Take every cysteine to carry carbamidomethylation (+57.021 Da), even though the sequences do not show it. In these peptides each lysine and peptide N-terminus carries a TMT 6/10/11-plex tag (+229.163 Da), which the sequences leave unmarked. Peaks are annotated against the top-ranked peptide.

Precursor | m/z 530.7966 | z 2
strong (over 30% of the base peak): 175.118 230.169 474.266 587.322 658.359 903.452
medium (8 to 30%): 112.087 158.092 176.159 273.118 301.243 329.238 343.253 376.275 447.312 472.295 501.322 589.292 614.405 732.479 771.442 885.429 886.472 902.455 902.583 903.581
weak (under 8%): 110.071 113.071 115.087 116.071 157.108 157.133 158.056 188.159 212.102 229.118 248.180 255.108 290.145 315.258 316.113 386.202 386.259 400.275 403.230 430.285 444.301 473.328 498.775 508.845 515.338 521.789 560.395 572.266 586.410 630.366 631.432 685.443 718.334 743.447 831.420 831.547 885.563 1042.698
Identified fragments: immonium R-NH3 112.087 | y1-H2O 157.108 | y1-NH3 158.092 | y1 175.118 | int. LD 229.118 | tag ion 230.169 | y2-NH3 273.118 | y2 290.145 | a1 315.258 | int. EDA 316.113 | b1 343.253 | y3-NH3 386.202 | y3 403.230 | a2 444.301 | b2 472.295 | y4 474.266 | precursor-H2O^2 521.789 | y5-NH3 572.266 | b3 587.322 | y5 589.292 | a4 630.366 | b4 658.359 | y6 718.334 | a5 743.447 | b5 771.442 | b6 886.472
Best match: LEDALDR
Estimated confidence: high
Modifications: only the fixed ones
Precursor error: +2.2 ppm
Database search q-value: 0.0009
Observed mass: 1059.579 Da
Order taken from the database: none

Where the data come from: The sample was sourced from Nematostella vectensis. Sample details: material: decellularized mesoglea (extracellular matrix). The protease used was trypsin. MS/MS acquired on Q Exactive.